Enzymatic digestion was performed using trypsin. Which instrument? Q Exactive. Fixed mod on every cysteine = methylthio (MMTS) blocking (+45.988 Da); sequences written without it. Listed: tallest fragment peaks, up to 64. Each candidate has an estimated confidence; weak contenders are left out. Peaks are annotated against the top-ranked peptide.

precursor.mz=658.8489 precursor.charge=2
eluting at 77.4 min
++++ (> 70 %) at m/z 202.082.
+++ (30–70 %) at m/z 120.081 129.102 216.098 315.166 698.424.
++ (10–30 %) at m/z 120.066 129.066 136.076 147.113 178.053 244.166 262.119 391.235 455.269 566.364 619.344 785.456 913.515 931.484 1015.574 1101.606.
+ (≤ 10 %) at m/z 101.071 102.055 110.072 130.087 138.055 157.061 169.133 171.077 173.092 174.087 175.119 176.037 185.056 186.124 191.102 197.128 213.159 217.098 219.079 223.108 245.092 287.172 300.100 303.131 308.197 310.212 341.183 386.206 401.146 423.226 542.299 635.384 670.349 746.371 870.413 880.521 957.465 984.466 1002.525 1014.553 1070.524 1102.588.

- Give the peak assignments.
  147.113 y1 +K; 244.166 y2 +P; 391.235 y3 +F; 698.424 y6 +PPI; 785.456 y7 +S; 913.515 y9 +GA; 216.098 b2 +TN; 303.131 b3 +S; 129.102 y1-H2O; 130.087 y1-NH3; 542.299 y11-H2O^2+; 308.197 internal PPI; 455.269 internal PPIF; 120.081 imm(F)

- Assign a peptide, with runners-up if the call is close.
  TNSTGASPPIFPK
How sure: 99%

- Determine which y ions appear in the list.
  y1, y2, y3, y6, y7 and y9.

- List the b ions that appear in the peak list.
  b2 and b3.